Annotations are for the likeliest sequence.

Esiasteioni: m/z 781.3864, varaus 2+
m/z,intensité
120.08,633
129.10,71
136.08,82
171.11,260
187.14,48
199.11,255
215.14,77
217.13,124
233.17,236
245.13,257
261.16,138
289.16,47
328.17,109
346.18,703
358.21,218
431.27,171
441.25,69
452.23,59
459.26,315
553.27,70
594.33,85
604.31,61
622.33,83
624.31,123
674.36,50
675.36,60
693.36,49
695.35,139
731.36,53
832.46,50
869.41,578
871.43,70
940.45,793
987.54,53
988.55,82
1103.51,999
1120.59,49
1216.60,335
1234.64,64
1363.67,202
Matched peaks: immonium F = 120.08 | immonium Y = 136.08 | a2 = 171.11 | b2 = 199.11 | internal-PF-CO = 217.13 | internal-FL-CO = 233.17 | internal-PF = 245.13 | internal-FL = 261.16 | y3 = 289.16 | b3-H2O = 328.17 | b3 = 346.18 | internal-PFL = 358.21 | a4 = 431.27 | b4-H2O = 441.25 | y4 = 452.23 | b4 = 459.26 | y5 = 553.27 | a5 = 594.33 | b5-H2O = 604.31 | b5 = 622.33 | y6 = 624.31 | b6-H2O = 675.36 | b6 = 693.36 | y7 = 695.35 | y9 = 869.41 | y10 = 940.45 | y11 = 1103.51 | y12 = 1216.60 | y13 = 1363.67
Top candidate: TPFLYASSAATYGGR
Match probability: 99%
Could also be: none
PTMs: none; Chemical formula: C71H104N18O22; Precursor mass error: +0.6 ppm; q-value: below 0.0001; From protein: ADP-L-glycero-D-manno-heptose-6-epimerase (hldD, Q7MY46); Residues: 109-123; Order taken from the database: T1-P2, G13-R15

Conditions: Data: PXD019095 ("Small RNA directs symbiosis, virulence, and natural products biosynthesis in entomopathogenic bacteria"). Material from Photorhabdus laumondii was analysed. The proteins were cleaved with trypsin. Instrument for these spectra: Q Exactive.